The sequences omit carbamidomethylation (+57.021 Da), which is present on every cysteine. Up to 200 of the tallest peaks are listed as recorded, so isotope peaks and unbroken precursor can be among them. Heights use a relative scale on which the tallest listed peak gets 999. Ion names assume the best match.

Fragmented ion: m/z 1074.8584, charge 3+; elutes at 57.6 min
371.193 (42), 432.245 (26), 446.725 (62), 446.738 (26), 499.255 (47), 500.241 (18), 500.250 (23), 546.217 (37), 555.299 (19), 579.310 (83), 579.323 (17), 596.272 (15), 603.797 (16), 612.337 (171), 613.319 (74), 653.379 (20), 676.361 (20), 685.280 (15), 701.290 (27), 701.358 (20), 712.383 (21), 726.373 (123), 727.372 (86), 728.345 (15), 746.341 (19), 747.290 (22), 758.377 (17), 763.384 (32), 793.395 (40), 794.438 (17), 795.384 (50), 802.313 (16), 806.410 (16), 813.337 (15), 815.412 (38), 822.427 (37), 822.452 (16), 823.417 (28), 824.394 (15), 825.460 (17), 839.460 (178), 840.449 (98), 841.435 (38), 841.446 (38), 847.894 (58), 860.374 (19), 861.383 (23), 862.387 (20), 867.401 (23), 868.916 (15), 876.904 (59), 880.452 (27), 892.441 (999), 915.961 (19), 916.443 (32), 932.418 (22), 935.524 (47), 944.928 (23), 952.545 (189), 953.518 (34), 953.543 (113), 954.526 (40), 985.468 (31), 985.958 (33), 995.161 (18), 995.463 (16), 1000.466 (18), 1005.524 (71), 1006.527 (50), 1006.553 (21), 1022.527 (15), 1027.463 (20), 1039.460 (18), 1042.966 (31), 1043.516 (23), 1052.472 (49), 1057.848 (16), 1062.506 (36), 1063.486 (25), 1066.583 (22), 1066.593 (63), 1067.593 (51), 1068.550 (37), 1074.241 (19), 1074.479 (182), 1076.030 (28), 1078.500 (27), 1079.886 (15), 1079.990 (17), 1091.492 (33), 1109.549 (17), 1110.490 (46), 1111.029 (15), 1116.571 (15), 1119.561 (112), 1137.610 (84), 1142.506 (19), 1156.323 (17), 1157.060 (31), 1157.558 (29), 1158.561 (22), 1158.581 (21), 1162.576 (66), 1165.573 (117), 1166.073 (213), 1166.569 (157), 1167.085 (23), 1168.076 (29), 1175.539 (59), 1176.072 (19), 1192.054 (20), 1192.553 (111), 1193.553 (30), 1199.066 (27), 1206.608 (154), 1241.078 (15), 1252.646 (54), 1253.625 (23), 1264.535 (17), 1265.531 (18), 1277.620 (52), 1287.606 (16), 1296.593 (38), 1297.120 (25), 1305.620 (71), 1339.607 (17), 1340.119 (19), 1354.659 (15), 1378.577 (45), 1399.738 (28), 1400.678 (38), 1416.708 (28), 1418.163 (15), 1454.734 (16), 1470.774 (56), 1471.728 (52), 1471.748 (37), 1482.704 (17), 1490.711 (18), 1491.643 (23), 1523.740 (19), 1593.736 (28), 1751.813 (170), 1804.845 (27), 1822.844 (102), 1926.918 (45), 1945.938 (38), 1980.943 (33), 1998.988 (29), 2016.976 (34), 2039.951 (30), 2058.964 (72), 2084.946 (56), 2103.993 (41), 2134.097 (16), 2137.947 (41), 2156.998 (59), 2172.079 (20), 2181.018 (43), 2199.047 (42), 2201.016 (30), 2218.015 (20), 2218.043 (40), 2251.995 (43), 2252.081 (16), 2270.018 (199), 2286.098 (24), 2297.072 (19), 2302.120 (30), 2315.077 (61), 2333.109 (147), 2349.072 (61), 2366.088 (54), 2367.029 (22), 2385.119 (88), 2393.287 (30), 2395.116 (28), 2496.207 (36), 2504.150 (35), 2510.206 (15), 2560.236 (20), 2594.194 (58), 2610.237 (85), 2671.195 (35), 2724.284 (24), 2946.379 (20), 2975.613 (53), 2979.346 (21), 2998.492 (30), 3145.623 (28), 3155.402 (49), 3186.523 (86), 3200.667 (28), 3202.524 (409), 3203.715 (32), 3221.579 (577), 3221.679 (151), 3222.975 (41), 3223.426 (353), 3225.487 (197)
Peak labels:
432.245,y4
579.310,y5 +F
795.384,y7 +SE
892.441,y8 +P
446.725,y8++
1005.524,y9 +I
1119.561,y10 +N
1206.608,y11 +S
603.797,y11++
1277.620,y12 +A
1593.736,y15 +NSD
847.894,y16++ +T
1751.813,y17 +G
1822.844,y18 +A
985.468,y19++ +F
2084.946,y20 +D
1042.966,y20++
1078.500,y21++ +A
2270.018,y22 +N
1192.054,y23++ +L
2496.207,y24 +I
2610.237,y25 +N
1305.620,y25++
371.193,b3 +IEQ
499.255,b4 +Q
612.337,b5 +I
726.373,b6 +N
839.460,b7 +I
952.545,b8 +L
1066.593,b9 +N
1137.610,b10 +A
1252.646,b11 +D
1399.738,b12 +F
1470.774,b13 +A
867.401,y17-H2O++
1804.845,y18-H2O
2137.947,y21-H2O
2251.995,y22-H2O
2366.088,y23-NH3
1296.593,y25-H2O++
1297.120,y25-NH3++
822.427,b7-NH3
935.524,b8-NH3
1926.918,b18-H2O
2199.047,b21-H2O
3221.579,precursor
727.372,b6 M+1
953.543,b8 M+1
1006.527,y9 M+1
1067.593,b9 M+1
1192.553,y23++ M+1
Call: IEQQINILNADFAGTNSDASNIPSEFDAVK isolated at M+1
Match confidence: strong, 90%
Lower-ranked matches: none close
Monoisotopic mass: 3220.5524 Da; Cleavages seen: 21 of 29; Neutral mass: 3221.553 Da (M+1 peak); Order taken from the database: I1-Q3, N16-D18, S24-E25, D27-K30

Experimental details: This one is from Chryseobacterium nematophagum. Conditions of this sample: material: culture supernatant (secreted proteins); genotype: wild type; time: overnight culture; extract: TCA precipitation. The digest was prepared with trypsin. These spectra were measured on timsTOF HT.